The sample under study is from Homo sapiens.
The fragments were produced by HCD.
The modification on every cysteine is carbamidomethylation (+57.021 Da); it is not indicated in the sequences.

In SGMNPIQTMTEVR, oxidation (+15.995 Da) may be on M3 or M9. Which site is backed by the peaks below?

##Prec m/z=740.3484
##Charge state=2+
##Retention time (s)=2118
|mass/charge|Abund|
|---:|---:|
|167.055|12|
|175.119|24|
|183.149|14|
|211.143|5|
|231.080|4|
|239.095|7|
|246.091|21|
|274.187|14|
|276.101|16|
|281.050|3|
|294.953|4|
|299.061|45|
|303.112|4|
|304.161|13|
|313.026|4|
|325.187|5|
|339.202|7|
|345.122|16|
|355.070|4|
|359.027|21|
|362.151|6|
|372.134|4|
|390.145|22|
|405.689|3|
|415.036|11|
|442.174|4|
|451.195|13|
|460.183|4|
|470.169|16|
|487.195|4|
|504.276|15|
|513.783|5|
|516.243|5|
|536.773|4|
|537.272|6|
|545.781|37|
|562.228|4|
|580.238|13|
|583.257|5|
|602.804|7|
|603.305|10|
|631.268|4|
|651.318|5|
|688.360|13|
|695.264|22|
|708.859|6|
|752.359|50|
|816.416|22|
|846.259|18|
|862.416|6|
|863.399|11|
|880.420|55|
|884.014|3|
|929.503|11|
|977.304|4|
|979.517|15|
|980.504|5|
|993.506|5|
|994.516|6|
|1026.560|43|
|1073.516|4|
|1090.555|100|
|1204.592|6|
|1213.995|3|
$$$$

Evidence: y6 at 752.359, y7 at 880.420 and y9 at 1090.555. Fits M9. Does not fit M3. The residue carrying it is M9: SGMNPIQTM[Oxidation]TEVR.

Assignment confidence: very high, 99%
Explained peaks:
y1 175.119
y2 274.187
y4 504.276
y5 651.318
y6 752.359
y7 880.420
y8 993.506
y9 1090.555
y9++ 545.781
y10 1204.592
y10++ 602.804
b3 276.101
b4 390.145
b5 487.195
y6-CH4SO 688.360
y7-CH4SO 816.416
y7-H2O 862.416
y7-NH3 863.399
y8-CH4SO 929.503
y9-CH4SO 1026.560
y9-CH4SO++ 513.783
y9-H2O++ 536.773
y9-NH3++ 537.272
b4-H2O 372.134
b5-NH3 470.169
b6-NH3 583.257
a4 362.151
PI-CO internal 183.149
PI internal 211.143
MN internal 246.091
GMN internal 303.112
NPI internal 325.187
PIQ internal 339.202
y8 13C 994.516